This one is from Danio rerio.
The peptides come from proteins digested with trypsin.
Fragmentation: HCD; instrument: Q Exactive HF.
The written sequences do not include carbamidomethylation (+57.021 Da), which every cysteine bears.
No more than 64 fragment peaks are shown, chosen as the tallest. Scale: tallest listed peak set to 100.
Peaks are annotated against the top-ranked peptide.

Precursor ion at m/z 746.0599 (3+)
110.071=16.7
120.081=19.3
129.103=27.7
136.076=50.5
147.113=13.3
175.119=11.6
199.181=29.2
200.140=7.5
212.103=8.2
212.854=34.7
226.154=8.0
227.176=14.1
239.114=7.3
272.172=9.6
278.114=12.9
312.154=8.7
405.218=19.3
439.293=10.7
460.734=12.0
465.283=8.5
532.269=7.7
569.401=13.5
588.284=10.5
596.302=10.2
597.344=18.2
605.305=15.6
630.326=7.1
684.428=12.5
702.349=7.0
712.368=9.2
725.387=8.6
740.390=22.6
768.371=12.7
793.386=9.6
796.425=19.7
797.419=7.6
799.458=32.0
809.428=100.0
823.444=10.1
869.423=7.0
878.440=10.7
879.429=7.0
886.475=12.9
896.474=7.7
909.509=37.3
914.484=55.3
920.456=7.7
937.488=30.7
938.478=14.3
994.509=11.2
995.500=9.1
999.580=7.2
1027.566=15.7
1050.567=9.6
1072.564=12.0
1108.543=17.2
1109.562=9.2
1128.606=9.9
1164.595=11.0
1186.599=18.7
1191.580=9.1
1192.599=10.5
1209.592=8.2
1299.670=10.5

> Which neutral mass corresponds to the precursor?
The expression (m/z − 1.00728) × 3 evaluates to 2235.158 Da.

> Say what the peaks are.
  175.119 y(1)
  597.344 y(5)
  712.368 y(6)
  809.428 y(7)
  405.218 y(7)++
  937.488 y(8)
  1050.567 y(9)
  1164.595 y(10)
  226.154 b(2)
  725.387 b(7)
  796.425 b(8)
  909.509 b(9)
  1072.564 b(10)
  1186.599 b(11)
  1299.670 b(12)
  920.456 y(8)-NH3
  460.734 y(8)-NH3++
  740.390 prec-NH3+++
  278.114 int(YN)
  312.154 int(PDV)
  110.071 imm H
  136.076 imm Y

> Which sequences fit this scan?
  KPDVVDAALYNLQPDHSVVR 0.99

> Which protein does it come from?
Regucalcin (rgn, Q6TLF6), residues 122 to 141.

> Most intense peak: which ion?
The peak at m/z 809.428 is the ion y(7), which here means the last 7 residues (PDHSVVR), charge 1+.

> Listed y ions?
y1, y5, y6, y7, y8, y9 and y10.